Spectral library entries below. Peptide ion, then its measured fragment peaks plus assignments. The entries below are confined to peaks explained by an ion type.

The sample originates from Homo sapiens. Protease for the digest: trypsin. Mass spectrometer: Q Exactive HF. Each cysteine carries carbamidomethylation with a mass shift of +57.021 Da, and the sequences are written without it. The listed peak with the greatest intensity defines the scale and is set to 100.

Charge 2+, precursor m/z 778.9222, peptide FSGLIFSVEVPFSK
120.08 (29%) F immonium | 129.10 (3%) y1-H2O | 143.12 (7%) internal-GL-CO | 171.11 (2%) internal-GL | 207.11 (9%) a2 | 216.13 (4%) y2-H2O | 217.10 (11%) b2-H2O | 217.13 (2%) internal-PF-CO
234.14 (16%) y2 | 235.11 (10%) b2 | 245.13 (3%) internal-PF | 258.14 (14%) internal-SGL | 274.12 (35%) b3-H2O | 292.13 (29%) b3 | 316.15 (3%) internal-SVE | 332.16 (8%) internal-PFS
371.23 (4%) internal-SGLI | 377.22 (30%) a4 | 381.21 (4%) y3 | 405.21 (15%) b4 | 415.22 (2%) internal-SVEV | 460.25 (4%) y4-H2O | 463.22 (7%) internal-FSVE | 478.27 (100%) y4
577.33 (14%) y5 | 706.38 (8%) y6 | 805.44 (4%) y7 | 892.48 (18%) y8 | 1039.55 (19%) y9 | 1152.63 (9%) y10
P(correct): 99%